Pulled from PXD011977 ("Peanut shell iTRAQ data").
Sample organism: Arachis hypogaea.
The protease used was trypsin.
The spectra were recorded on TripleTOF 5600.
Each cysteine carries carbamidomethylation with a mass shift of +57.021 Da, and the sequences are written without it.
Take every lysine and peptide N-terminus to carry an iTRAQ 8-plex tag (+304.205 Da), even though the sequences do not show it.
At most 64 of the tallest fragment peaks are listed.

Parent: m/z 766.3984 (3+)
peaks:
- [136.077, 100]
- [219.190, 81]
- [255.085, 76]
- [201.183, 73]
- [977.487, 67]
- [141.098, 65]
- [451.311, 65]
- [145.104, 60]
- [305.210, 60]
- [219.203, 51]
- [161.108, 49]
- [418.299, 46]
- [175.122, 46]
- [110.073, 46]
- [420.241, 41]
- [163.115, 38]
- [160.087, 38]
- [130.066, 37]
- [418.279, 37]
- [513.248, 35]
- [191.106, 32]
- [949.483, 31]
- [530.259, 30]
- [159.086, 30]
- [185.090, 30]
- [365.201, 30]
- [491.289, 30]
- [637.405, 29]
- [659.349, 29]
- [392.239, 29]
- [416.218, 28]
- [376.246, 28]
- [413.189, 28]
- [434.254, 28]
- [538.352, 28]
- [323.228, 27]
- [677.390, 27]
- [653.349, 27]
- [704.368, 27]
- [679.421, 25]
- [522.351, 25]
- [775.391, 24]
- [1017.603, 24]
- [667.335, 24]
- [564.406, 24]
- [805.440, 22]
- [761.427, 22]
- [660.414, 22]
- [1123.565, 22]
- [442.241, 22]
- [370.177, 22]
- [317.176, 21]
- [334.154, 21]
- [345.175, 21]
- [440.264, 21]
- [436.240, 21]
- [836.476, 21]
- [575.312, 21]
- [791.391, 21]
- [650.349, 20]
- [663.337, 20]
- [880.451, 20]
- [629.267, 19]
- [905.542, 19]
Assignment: WLEDELELNALHNPGSR
Est. probability: 90%
Calculated monoisotopic mass: 2296.1755 Da; Share of listed intensity explained: 17%; Bond coverage: 6 of 16; Order not fixed by the main ion series: L2-E5, L6-L11, P14-S16
Fragment matches: 110.07 is imm(H); 175.12 is y(1); 305.21 is cleaved tag; 416.22 is y(4); 491.29 is b(1); 513.25 is y(5)-NH3; 530.26 is y(5); 667.34 is y(6); 977.49 is b(5)